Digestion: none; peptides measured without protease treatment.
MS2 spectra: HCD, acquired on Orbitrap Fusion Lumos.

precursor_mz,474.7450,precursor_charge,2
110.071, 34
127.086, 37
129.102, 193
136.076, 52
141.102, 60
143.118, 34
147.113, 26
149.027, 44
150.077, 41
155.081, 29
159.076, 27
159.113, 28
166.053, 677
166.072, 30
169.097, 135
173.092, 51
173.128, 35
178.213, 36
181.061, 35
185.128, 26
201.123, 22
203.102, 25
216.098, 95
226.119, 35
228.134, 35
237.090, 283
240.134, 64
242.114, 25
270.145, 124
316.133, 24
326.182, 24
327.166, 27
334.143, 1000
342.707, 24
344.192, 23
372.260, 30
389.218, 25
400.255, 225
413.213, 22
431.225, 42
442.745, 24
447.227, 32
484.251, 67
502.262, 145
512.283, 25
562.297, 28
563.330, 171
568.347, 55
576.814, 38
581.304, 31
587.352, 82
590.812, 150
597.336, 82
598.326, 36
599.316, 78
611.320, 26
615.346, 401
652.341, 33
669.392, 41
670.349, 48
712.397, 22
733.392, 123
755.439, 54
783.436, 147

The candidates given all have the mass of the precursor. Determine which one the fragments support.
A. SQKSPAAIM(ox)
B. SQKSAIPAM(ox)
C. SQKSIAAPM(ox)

(B)
b and y ions matched in the spectrum: 8 for A, 12 for B and 8 for C.

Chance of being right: 0.99
What each peak is:
- 141.10: int PA-CO
- 159.08: int SA
- 166.05: y1
- 169.10: int PA
- 173.09: y2-CH4SO
- 185.13: int AI
- 216.10: b2
- 237.09: y2
- 270.15: y3-CH4SO
- 316.13: y3-H2O
- 326.18: b3-H2O
- 327.17: b3-NH3
- 334.14: y3
- 344.19: b3
- 400.26: int KSAI
- 413.21: b4-H2O
- 431.23: b4
- 442.75: precursor-CH4SO²⁺
- 447.23: y4
- 484.25: b5-H2O
- 502.26: b5
- 587.35: a6
- 597.34: b6-H2O
- 615.35: b6
- 669.39: y7-CH4SO
- 712.40: b7
- 733.39: y7
- 755.44: a8
- 783.44: b8